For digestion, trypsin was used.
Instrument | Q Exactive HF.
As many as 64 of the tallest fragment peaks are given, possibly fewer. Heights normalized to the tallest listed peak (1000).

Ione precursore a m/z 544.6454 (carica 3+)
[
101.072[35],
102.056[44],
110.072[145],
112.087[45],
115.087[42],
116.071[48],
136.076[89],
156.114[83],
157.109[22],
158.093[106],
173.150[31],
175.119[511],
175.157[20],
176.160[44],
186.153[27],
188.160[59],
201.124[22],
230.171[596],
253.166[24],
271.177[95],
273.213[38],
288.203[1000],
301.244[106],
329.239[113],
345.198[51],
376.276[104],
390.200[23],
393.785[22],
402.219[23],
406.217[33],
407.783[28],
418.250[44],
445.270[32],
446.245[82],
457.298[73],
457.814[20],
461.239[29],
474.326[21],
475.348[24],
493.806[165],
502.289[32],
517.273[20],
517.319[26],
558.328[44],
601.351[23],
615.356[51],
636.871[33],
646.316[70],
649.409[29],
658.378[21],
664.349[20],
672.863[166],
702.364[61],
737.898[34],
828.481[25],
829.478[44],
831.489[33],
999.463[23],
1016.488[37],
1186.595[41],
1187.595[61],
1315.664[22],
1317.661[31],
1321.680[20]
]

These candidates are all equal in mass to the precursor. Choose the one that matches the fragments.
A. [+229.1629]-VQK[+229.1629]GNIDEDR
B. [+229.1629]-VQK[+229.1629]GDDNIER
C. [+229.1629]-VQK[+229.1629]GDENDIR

C, peptide [+229.1629]-VQK[+229.1629]GDENDIR.

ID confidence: very strong
Annotated peaks:
| m/z | ion |
|---|---|
| 288.203 | y2 |
| 230.171 | whole tag |
| 175.119 | y1 |
| 672.863 | b8^2+ |
| 493.806 | b5^2+ |
| 329.239 | b1 |
| 301.244 | a1 |
| 158.093 | y1-NH3 |
| 271.177 | y2-NH3 |
| 457.298 | b2 |
| 646.316 | y5 |
| 112.087 | immonium R-NH3 |
| 102.056 | immonium E |
| 558.328 | b6^2+ |
| 101.072 | immonium Q |
| 407.783 | b3^2+ |
| 157.109 | y1-H2O |
| 517.273 | y4 |
| 664.349 | b8-NH3^2+ |